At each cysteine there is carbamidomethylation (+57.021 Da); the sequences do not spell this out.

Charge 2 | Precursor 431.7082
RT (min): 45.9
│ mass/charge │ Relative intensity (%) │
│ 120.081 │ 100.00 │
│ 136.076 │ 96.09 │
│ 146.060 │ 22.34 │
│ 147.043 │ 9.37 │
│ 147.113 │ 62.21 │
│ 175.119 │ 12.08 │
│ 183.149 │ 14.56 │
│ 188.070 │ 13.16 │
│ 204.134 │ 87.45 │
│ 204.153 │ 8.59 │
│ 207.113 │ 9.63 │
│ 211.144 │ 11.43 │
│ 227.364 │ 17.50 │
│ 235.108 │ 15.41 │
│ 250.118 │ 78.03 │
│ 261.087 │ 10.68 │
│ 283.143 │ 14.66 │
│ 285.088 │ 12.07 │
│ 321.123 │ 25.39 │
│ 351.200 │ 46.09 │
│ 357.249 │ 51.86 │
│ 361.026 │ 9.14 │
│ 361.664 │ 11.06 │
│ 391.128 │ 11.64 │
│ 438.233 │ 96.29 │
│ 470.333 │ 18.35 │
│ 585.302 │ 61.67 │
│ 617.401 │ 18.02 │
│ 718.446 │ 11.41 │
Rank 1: NYFSFGK
Posterior probability: 99%
Theoretical neutral mass: 861.4021 Da
Precursor mass error: -0.3 ppm
Bond coverage: 5 of 6
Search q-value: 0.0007
Protein: Transmembrane protein 87A (TMEM87A, Q8NBN3)
Location: 51-57
Organism: Homo sapiens
Fragment matches: [(147.11, "y1"), (204.13, "y2"), (351.20, "y3"), (438.23, "y4"), (585.30, "y5"), (261.09, "b2-NH3"), (250.12, "a2"), (207.11, "int. FS-CO"), (235.11, "int. FS"), (120.08, "immonium F"), (136.08, "immonium Y")]
Likely co-fragmented peptide: GSTFLPLK (2+), giving y3 357.25, y4 470.33, y5 617.40, y6 718.45

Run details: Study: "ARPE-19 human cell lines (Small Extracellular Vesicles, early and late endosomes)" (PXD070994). Species: Homo sapiens. Protein digestion was performed with trypsin. Mass spectrometer used: Q Exactive HF.